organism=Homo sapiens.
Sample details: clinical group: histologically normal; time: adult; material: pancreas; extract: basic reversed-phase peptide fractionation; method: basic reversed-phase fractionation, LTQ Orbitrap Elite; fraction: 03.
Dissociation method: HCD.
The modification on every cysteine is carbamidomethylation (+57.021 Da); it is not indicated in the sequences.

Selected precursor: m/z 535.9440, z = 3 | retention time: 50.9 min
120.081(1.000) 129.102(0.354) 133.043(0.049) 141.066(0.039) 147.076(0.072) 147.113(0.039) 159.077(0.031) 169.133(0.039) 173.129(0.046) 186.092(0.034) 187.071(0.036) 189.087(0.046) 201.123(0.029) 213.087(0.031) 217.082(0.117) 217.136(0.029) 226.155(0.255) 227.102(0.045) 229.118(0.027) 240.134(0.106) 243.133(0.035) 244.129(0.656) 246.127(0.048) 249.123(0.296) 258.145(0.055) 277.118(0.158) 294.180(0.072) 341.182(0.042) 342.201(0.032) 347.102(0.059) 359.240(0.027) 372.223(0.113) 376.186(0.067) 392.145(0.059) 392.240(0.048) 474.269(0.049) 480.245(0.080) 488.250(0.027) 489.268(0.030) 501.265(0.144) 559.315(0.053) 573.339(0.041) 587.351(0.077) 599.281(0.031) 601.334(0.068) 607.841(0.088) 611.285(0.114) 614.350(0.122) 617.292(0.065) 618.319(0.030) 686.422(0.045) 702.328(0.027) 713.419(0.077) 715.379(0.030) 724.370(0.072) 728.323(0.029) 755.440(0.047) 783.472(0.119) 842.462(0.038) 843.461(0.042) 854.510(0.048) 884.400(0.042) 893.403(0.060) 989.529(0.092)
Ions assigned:
120.081	F immonium
147.076	y1
201.123	int. EV-28
213.087	int. DP
226.155	int. PK
227.102	y2-17
229.118	int. EV
240.134	int. EK-18
243.133	int. IE
244.129	y2
249.123	a2
258.145	int. EK
277.118	b2
341.182	int. DPK
342.201	int. EVI
372.223	y3
376.186	int. FEV
392.145	b3
488.250	int. DPKF
489.268	int. FEVI
501.265	y4
559.315	y9(2+)
599.281	b5-18
601.334	int. PKFEV
607.841	y10(2+)
614.350	y5
617.292	b5
713.419	y6
842.462	y7
893.403	b7
989.529	y8
Peptide: FEDPKFEVIEKPQ 99%
Mods: none; Elemental formula: C75H112N16O23; Precursor error: +1.0 ppm; Intensity explained: 66%; Protein: ATP synthase peripheral stalk subunit F6, mitochondrial (ATP5PF, P18859); Organism: Homo sapiens; Precursor neutral mass: 1604.810 Da; Order not fixed by the main ion series: F1-E2
Likely interfering peptide: ADCLMGEFK (2+), giving y1 147.113, b2 187.071, y2 294.180, b3 347.102, y4 480.245, y5 611.285, y6 724.370, y7 884.400